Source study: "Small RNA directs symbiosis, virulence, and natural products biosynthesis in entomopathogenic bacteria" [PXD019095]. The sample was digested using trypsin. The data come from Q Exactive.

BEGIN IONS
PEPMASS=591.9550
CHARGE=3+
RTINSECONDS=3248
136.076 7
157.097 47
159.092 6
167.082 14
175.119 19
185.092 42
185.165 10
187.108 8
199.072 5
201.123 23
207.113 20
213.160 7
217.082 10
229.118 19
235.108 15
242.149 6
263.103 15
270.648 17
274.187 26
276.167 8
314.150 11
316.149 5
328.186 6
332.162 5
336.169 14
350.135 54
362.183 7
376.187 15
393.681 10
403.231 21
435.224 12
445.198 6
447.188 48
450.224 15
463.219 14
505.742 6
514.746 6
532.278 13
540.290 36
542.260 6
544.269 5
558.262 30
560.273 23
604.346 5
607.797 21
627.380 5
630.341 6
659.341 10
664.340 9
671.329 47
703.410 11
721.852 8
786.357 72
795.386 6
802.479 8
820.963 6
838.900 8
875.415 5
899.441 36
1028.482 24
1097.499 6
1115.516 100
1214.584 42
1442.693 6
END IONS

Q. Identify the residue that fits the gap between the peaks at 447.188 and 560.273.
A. Delta = 113.085; match: leucine or isoleucine (L/I) (residue mass 113.084).

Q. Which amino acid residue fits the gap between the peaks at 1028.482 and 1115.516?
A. Subtraction gives 87.034, which matches the residue mass of serine (S) (87.032).

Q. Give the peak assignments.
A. 175.119 = y1 +R; 274.187 = y2 +V; 403.231 = y3 +E; 540.290 = y4 +H; 270.648 = y4^2; 671.329 = y5 +M; 336.169 = y5^2; 786.357 = y6 +D; 393.681 = y6^2; 899.441 = y7 +I; 450.224 = y7^2; 1028.482 = y8 +E; 514.746 = y8^2; 1115.516 = y9 +S; 558.262 = y9^2; 1214.584 = y10 +V; 607.797 = y10^2; 664.340 = y11^2 +I; 1442.693 = y12 +D; 721.852 = y12^2; 795.386 = y13^2 +F; 838.900 = y14^2 +S; 185.092 = b2 +PS; 332.162 = b3 +F; 447.188 = b4 +D; 560.273 = b5 +I; 659.341 = b6 +V; 875.415 = b8 +SE; 505.742 = y8-18^2; 1097.499 = y9-18; 167.082 = b2-18; 314.150 = b3-18; 542.260 = b5-18; 157.097 = a2; 532.278 = a5; 185.165 = int. IV-28; 187.108 = int. VS; 199.072 = int. SE-18; 201.123 = int. DI-28; 207.113 = int. SF-28; 213.160 = int. IV; 217.082 = int. SE; 229.118 = int. DI; 235.108 = int. SF; 263.103 = int. FD; 316.149 = int. VSE; 328.186 = int. DIV; 350.135 = int. SFD; 376.187 = int. FDI; 445.198 = int. SEID; 463.219 = int. SFDI

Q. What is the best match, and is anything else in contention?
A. PSFDIVSEIDMHEVR, 0.99

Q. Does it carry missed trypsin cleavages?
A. There are none.